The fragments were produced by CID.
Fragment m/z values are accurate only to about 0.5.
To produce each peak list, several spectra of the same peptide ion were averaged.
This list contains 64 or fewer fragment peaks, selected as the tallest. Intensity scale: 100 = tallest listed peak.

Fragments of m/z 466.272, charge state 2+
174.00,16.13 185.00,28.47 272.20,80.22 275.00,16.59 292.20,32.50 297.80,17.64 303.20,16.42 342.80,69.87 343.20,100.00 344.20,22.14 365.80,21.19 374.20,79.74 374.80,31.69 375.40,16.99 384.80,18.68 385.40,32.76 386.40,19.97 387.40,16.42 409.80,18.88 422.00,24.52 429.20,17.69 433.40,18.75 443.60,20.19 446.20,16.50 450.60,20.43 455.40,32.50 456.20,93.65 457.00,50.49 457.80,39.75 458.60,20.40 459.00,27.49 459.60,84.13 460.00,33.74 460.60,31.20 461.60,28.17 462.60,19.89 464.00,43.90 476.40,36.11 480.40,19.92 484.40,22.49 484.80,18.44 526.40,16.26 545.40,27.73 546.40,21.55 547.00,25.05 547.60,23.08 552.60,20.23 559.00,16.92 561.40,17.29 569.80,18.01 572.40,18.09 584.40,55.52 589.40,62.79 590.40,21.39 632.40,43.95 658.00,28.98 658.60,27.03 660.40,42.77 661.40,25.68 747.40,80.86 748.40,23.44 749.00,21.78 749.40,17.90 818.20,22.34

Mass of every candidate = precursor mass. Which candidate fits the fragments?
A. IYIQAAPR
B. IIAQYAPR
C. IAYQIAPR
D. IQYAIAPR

Choice C, IAYQIAPR.

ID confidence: very strong, 99%
Peak labels: y2 272.20 | y3 343.20 | y4 456.20 | y5 584.40 | y6 747.40 | y6²⁺ 374.20 | y7²⁺ 409.80 | b2 185.00 | b4 476.40 | b5 589.40 | b6 660.40 | b5 isotope 590.40 | y6 isotope 748.40